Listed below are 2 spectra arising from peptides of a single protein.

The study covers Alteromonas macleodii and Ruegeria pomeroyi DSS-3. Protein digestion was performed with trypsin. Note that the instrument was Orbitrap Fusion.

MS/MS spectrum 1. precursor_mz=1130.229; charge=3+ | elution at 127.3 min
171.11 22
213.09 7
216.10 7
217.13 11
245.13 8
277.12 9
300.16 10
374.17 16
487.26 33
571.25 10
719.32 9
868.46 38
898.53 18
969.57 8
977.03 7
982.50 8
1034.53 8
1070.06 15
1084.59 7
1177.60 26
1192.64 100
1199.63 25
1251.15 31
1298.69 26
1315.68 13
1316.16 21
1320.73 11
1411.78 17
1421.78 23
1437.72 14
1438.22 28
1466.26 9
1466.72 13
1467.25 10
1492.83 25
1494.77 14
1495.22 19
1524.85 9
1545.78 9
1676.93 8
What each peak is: 487.26 (y4); 868.46 (y8); 982.50 (y9 +N); 1192.64 (y11 +PL); 1320.73 (y12 +K); 1421.78 (y13 +T); 1492.83 (y14 +A); 1676.93 (y16 +AL); 977.03 (y18^2 +FE); 1034.53 (y19^2 +D); 1070.06 (y20^2 +A); 1177.60 (y22^2 +SQ); 1251.15 (y23^2 +F); 1315.68 (y24^2 +E); 1437.72 (y26^2 +PF); 1466.26 (y27^2 +G); 1494.77 (y28^2 +G); 171.11 (b2 +GI); 300.16 (b3 +E); 216.10 (SQ internal); 217.13 (PF-CO internal); 245.13 (PF internal); 277.12 (FE internal); 374.17 (PFE internal); 1438.22 (y26^2 M+1)
Putative IDs:
- GIETGGPFEFSQADFEALATKPLNPNGLPNTR (confidence 0.99)
Another precursor seems to contribute: ELTTYELLVDDAPLNSVIQK, 2+, precursor 1131.10. Ions: 898.53 (y8); 969.57 (y9); 1084.59 (y10); 1199.63 (y11); 1298.69 (y12); 1411.78 (y13); 1524.85 (y14)

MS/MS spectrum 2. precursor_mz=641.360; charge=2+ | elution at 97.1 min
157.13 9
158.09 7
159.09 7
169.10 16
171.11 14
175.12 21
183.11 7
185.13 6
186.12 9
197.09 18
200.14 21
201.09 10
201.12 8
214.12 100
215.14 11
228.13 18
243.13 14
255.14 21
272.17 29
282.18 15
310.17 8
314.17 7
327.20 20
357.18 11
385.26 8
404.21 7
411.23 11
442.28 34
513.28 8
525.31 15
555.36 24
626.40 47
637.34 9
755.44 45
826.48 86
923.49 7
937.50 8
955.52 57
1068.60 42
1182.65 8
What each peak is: 175.12 (y1 +R); 272.17 (y2 +P); 385.26 (y3 +L); 442.28 (y4 +G); 555.36 (y5 +L); 626.40 (y6 +A); 755.44 (y7 +E); 826.48 (y8 +A); 955.52 (y9 +E); 1068.60 (y10 +L); 1182.65 (y11 +N); 214.12 (b2 +VN); 327.20 (b3 +L); 158.09 (y1-NH3); 255.14 (y2-NH3); 197.09 (b2-NH3); 310.17 (b3-NH3); 186.12 (a2); 157.13 (AL-CO internal); 171.11 (LG internal); 185.13 (AL internal); 200.14 (NL-CO internal); 201.09 (EA internal); 215.14 (LE-CO internal); 228.13 (NL internal); 243.13 (LE internal); 314.17 (LEA internal); 357.18 (NLE internal)
Putative IDs:
- VNLEAEALGLPR (confidence 0.99)

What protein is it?
site-specific DNA-methyltransferase (adenine-specific) (SPO1926, Q5LS45, Ruegeria pomeroyi).

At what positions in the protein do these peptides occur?
VNLEAEALGLPR (405-416), GIETGGPFEFSQADFEALATKPLNPNGLPNTR (645-676).

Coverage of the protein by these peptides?
5%, that is 44 of 965 residues.